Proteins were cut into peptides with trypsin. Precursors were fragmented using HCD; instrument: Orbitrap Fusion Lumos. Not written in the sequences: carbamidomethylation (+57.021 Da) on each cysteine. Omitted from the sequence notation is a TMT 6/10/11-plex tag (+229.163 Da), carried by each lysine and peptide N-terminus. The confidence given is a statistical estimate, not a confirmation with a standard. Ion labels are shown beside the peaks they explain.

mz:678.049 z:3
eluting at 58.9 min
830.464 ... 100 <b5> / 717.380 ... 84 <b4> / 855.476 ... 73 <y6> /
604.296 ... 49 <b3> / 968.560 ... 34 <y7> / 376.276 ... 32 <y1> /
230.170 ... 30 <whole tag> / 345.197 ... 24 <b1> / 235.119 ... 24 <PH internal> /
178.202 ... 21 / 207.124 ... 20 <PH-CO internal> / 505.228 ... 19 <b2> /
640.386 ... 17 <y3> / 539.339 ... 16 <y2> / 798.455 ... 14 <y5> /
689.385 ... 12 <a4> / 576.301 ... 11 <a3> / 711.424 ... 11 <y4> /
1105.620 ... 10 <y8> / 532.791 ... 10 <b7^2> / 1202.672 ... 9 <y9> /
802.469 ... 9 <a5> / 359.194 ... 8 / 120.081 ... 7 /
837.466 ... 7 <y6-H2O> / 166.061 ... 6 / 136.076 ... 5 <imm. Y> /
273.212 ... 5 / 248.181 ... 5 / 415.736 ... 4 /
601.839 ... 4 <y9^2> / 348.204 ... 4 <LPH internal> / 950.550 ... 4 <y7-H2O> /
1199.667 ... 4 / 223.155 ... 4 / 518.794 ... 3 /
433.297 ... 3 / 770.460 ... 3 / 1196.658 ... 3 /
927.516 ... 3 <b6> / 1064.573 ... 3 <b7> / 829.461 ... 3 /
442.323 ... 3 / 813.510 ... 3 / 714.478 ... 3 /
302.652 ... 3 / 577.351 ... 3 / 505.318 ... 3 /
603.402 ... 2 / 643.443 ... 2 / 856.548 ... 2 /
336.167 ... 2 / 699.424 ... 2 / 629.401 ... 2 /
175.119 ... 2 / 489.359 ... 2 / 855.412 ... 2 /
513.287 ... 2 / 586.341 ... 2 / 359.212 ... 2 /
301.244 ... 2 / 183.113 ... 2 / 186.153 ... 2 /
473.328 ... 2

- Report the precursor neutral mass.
  Applying (m/z − 1.00728) × 3 yields 2031.125 Da.

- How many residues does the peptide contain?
  Length: 14 residues.

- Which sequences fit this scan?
  N[+0.9840]CVILPHIGSATYK - near certain, 99%

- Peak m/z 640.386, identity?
  The m/z 640.386 peak is y3, meaning the last 3 residues (TYK), charge 1+.

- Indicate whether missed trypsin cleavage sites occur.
  None.

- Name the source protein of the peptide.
  Glyoxylate reductase/hydroxypyruvate reductase (Grhpr, Q91Z53), residues 287 to 300.